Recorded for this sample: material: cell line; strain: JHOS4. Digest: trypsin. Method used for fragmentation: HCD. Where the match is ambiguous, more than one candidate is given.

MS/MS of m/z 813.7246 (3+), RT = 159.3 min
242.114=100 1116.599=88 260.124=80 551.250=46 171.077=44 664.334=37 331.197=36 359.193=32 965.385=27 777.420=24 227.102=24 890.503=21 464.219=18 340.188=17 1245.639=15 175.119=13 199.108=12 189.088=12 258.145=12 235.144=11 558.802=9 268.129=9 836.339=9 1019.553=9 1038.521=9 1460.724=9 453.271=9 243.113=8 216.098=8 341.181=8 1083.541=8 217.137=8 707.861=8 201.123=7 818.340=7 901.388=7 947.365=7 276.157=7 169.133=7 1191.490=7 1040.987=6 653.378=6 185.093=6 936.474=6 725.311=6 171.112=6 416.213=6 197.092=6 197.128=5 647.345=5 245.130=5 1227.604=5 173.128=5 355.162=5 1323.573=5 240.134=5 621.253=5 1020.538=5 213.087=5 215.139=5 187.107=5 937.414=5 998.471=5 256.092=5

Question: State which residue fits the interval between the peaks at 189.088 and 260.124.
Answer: The match is alanine (A): gap 71.036, residue mass 71.037.

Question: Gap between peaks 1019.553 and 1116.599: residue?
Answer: The distance between the peaks is 97.046, which fits the residue mass of proline (P), 97.053.

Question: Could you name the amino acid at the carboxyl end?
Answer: Residue: lysine (K).

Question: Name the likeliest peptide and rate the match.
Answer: TSAVPSTSTM(+15.99)SQEPELLISGMEK (prob. 0.99)

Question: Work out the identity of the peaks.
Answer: 169.13 (internal VP-CO); 171.08 (b2-H2O); 171.11 (internal AV); 173.13 (internal IS-CO); 185.09 (internal PS); 189.09 (b2); 197.13 (internal VP); 199.11 (internal EP-CO); 201.12 (internal IS); 216.10 (internal SQ); 227.10 (internal EP); 242.11 (b3-H2O); 258.15 (y2-H2O); 260.12 (b3); 276.16 (y2); 331.20 (a4); 340.19 (internal PEL); 341.18 (b4-H2O); 355.16 (internal QEP); 359.19 (b4); 453.27 (internal PELL); 464.22 (y4); 551.25 (y5); 558.80 (y10++); 621.25 (internal PSTSTM(+15.99)); 664.33 (y6); 777.42 (y7); 890.50 (y8); 1019.55 (y9); 1040.99 (y19++); 1116.60 (y10); 1245.64 (y11); 1323.57 (b13); 1460.72 (y13)